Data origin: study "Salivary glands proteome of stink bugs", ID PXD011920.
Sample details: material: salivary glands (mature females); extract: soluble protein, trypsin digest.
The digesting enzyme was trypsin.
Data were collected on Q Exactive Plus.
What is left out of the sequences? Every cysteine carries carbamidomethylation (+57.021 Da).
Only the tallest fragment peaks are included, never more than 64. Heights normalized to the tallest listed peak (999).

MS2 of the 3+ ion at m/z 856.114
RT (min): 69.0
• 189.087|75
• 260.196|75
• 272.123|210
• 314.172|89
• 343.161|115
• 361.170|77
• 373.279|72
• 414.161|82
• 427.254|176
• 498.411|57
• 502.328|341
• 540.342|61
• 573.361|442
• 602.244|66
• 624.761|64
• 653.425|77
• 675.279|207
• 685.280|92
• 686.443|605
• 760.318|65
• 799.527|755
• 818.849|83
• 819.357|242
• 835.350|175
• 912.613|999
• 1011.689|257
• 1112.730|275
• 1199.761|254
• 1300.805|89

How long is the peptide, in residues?
It has 25 residues.

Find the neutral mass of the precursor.
It is 2565.320 Da, since (m/z − 1.00728) × 3 gives that value.

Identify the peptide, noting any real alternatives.
TSTAMDDITGDGTTSTVLLIAELLK
Confidence: high
Close rivals: nothing close

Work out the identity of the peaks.
189.087	b2
260.196	y2
272.123	b3-H2O
314.172	IAE internal
343.161	b4-H2O
361.170	b4
373.279	y3
427.254	LIAE internal
502.328	y4
573.361	y5
686.443	y6
799.527	y7
835.350	b8
912.613	y8
1011.689	y9
1112.730	y10
1199.761	y11
1300.805	y12

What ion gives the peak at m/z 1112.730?
m/z 1112.730 is labelled y10, which refers to the last 10 residues (TVLLIAELLK), charge 1+.

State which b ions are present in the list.
b2, b4 and b8.

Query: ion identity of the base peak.
The ion y8 accounts for m/z 912.613: the last 8 residues (LLIAELLK), charge 1+.

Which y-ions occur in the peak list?
y2, y3, y4, y5, y6, y7, y8, y9, y10, y11 and y12.